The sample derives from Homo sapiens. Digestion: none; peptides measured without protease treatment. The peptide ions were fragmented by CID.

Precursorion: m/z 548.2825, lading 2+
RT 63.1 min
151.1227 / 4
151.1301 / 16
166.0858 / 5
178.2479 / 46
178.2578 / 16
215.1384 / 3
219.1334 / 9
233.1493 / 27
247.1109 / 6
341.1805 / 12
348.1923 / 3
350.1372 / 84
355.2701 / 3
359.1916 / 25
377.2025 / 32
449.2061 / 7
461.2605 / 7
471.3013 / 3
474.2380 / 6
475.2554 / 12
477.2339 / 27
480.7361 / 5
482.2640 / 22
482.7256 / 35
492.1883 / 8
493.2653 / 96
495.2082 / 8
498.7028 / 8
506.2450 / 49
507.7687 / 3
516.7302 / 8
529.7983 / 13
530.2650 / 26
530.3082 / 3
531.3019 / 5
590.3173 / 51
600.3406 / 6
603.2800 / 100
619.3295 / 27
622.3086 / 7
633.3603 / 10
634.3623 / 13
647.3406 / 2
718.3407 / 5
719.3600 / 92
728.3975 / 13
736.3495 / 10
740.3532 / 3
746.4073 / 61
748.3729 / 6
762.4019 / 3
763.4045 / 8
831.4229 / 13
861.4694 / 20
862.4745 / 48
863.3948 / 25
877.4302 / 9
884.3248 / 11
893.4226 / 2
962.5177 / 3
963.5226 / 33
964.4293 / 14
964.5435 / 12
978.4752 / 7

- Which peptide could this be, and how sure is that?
  ALYELEGTTV
How sure: 99%
Other possibilities: n/a

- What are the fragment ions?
  219.1334 (y2) | 348.1923 (b3) | 359.1916 (y4-H2O) | 377.2025 (y4) | 477.2339 (b4) | 506.2450 (y5) | 590.3173 (b5) | 619.3295 (y6) | 719.3600 (b6) | 748.3729 (y7) | 877.4302 (b8) | 893.4226 (y8-H2O) | 978.4752 (b9)
Further peaks fit a co-eluting peptide: VM[+15.9949]IGGEPYTL [z=2] - 233.1493 (y2) | 247.1109 (b2) | 474.2380 (b5) | 493.2653 (y4) | 603.2800 (b6) | 622.3086 (y5) | 736.3495 (y7) | 863.3948 (b8)